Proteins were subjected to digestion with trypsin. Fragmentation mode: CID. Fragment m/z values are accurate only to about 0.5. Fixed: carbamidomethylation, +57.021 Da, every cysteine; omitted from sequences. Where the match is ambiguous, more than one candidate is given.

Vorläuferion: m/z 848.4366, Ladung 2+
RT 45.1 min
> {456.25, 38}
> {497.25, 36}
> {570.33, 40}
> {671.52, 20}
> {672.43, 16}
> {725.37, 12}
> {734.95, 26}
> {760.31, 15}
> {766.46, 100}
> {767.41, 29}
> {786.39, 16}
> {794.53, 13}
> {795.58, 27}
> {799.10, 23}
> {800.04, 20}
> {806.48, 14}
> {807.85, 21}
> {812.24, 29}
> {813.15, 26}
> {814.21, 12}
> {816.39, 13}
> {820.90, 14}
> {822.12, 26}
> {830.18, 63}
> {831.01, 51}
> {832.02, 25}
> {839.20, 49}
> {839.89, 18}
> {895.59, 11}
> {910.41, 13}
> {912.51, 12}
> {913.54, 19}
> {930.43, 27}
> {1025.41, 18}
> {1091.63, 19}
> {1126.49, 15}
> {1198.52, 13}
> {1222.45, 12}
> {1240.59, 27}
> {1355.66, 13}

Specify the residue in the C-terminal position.
Arginine (R)

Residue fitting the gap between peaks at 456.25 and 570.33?
The gap equals 114.08 and corresponds to asparagine (N), which has a residue mass of 114.04.

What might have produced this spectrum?
VQLTNDDGSPVNPAIR
Confidence: very high, 99%

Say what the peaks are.
456.25 = y4; 570.33 = y5; 734.95 = y14^2; 766.46 = y7; 767.41 = y7+i; 786.39 = b7; 799.10 = y15^2; 839.20 = precursor-H2O^2; 910.41 = y9; 912.51 = b9-H2O; 930.43 = b9; 1025.41 = y10; 1126.49 = b11; 1240.59 = b12; 1355.66 = y13

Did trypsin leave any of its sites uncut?
There are none.

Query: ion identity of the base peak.
The signal at m/z 766.46 is annotated y7: the last 7 residues (PVNPAIR), charge 1+.

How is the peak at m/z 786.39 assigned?
m/z: 786.39 | Ion: b7 | Description: the first 7 residues (VQLTNDD), charge 1+

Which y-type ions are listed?
y4, y5, y7, y9, y10, y13, y14 and y15.